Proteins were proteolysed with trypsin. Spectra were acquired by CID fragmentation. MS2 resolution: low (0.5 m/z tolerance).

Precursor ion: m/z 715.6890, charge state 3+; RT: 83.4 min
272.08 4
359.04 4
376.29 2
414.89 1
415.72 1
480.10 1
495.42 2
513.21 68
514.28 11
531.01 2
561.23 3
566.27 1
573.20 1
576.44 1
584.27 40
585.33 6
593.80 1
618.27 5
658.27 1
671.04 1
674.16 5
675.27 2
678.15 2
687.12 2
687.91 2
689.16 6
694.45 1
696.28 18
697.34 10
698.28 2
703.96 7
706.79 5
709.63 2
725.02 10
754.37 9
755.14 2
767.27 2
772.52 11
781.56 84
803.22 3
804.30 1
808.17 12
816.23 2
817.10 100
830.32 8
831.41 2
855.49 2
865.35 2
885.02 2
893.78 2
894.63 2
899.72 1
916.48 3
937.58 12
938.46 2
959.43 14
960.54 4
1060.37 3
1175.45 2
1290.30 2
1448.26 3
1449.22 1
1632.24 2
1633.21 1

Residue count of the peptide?
A total of 19 residues.

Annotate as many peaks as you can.
272.08 y2, 513.21 y5, 514.28 y5 13C, 561.23 b3, 584.27 y6, 585.33 y6 13C, 618.27 b4, 696.28 b11(2+), 697.34 y7, 698.28 y7 13C, 709.63 parent-H2O(3+), 725.02 b12(2+), 754.37 y8, 772.52 b13-H2O(2+), 781.56 b13(2+), 808.17 b14-H2O(2+), 817.10 b14(2+), 830.32 b6, 831.41 b6 13C, 885.02 b16-H2O(2+), 893.78 b16(2+), 937.58 b17(2+), 959.43 b7, 960.54 b7 13C, 1060.37 b8

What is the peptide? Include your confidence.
{"[TMT6plex]-DTDGVLETDDTGIAPGSPR": "99%"}

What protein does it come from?
Receptor-type tyrosine-protein phosphatase zeta (Ptprz1, B9EKR1, Mus musculus), residues 1574 to 1592.

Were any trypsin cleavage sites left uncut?
No missed cleavages.

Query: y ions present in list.
y2, y5, y6, y7 and y8.

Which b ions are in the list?
b3, b4, b6, b7, b8, b11, b12, b13, b14, b16 and b17.